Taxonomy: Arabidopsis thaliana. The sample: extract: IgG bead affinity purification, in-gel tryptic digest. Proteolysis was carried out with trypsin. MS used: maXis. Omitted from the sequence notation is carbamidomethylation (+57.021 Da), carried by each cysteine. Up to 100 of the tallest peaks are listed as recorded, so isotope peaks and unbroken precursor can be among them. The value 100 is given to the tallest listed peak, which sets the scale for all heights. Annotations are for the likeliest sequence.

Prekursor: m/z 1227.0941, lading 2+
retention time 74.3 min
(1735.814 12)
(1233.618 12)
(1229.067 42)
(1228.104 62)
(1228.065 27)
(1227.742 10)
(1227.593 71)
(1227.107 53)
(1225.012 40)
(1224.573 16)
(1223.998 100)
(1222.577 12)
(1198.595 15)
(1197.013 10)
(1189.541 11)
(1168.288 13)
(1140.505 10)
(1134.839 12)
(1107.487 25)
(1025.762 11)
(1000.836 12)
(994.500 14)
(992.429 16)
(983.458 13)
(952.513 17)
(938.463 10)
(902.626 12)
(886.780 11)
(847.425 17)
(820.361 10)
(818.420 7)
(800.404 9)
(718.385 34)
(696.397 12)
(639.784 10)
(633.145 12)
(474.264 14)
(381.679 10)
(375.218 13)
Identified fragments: 474.264 y_4; 718.385 y_6 +PF; 847.425 y_7 +E; 994.500 y_8 +F; 1735.814 b_16
Hits:
1. NINSSVEDSELSALFEPFGEIR - 60%